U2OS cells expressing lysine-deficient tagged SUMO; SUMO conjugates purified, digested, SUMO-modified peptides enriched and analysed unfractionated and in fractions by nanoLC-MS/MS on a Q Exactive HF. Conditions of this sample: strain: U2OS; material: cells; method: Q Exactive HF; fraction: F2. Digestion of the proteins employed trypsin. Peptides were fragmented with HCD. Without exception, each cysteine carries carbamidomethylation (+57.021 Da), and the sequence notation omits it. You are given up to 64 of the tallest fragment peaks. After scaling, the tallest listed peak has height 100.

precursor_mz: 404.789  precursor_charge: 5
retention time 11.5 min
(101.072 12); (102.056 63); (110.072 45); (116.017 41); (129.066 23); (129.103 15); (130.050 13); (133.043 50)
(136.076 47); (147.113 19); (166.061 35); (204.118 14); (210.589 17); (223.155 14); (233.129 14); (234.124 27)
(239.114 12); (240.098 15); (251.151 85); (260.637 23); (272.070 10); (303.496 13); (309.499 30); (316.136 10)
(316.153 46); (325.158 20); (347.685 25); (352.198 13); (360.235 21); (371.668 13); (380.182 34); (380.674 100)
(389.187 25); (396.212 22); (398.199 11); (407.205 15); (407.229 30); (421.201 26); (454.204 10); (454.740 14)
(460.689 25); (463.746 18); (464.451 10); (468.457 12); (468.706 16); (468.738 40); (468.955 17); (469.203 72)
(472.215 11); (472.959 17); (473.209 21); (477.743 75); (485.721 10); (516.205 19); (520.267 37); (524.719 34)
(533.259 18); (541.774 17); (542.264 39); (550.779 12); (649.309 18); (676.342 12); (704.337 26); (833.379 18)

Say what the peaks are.
* 147.113 = y1
* 360.235 = y3
* 520.267 = y4
* 260.637 = y4²⁺
* 649.309 = y5
* 325.158 = y5²⁺
* 389.187 = y6²⁺
* 469.203 = y7²⁺
* 251.151 = b2
* 352.198 = b3
* 347.685 = b6²⁺
* 396.212 = b7²⁺
* 477.743 = b8²⁺
* 542.264 = b9²⁺
* 129.103 = y1-H2O
* 316.153 = y5-H2O²⁺
* 380.182 = y6-H2O²⁺
* 380.674 = y6-NH3²⁺
* 460.689 = y7-NH3²⁺
* 524.719 = y8-H2O²⁺
* 468.738 = b8-H2O²⁺
* 533.259 = b9-H2O²⁺
* 223.155 = a2
* 239.114 = int(HT)
* 101.072 = immonium Q
* 102.056 = immonium E
* 110.072 = immonium H
* 133.043 = immonium C(cam)
* 136.076 = immonium Y

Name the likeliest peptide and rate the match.
IHTGERPYECQECGRK 0.99